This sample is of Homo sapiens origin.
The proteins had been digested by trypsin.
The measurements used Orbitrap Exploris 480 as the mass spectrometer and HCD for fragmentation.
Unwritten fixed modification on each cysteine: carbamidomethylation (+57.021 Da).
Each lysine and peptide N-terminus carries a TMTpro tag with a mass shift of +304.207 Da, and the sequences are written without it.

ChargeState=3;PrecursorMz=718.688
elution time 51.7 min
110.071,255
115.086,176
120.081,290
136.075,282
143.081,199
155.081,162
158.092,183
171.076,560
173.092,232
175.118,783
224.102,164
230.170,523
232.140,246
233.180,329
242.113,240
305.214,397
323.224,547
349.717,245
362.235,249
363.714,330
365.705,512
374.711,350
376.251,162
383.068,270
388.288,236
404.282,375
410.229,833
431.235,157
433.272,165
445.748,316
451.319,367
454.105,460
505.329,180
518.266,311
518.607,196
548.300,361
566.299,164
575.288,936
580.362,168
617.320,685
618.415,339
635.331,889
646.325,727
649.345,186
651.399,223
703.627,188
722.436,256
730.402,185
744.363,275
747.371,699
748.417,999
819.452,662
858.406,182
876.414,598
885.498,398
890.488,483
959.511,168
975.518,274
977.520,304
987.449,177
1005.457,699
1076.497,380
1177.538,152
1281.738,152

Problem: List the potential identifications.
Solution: AGN[Deamidated]SLAASTAEETAGSAQGR [very high]

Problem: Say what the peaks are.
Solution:
ion	m/z
y_1	175.118
y_2	232.140
y_4	431.235
y_5	518.266
y_6	575.288
y_7	646.325
y_8	747.371
y_9	876.414
y_10	1005.457
y_11	1076.497
y_12	1177.538
b_1	376.251
b_2	433.272
b_3	548.300
b_4	635.331
b_5	748.417
b_6	819.452
b_7	890.488
b_8	977.520
y_1-NH3	158.092
y_9-H2O	858.406
y_10-H2O	987.449
b_4-H2O	617.320
b_5-H2O	730.402
b_8-H2O	959.511
int. AA-CO	115.086
int. AA	143.081
int. TA-H2O	155.081
int. TA	173.092
whole tag	305.214

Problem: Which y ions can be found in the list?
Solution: y1, y2, y4, y5, y6, y7, y8, y9, y10, y11 and y12.

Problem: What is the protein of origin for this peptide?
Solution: Laminin subunit beta-2 (LAMB2, P55268), residues 1675 to 1694.

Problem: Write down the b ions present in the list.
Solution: b1, b2, b3, b4, b5, b6, b7 and b8.

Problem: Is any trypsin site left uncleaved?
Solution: No missed cleavages.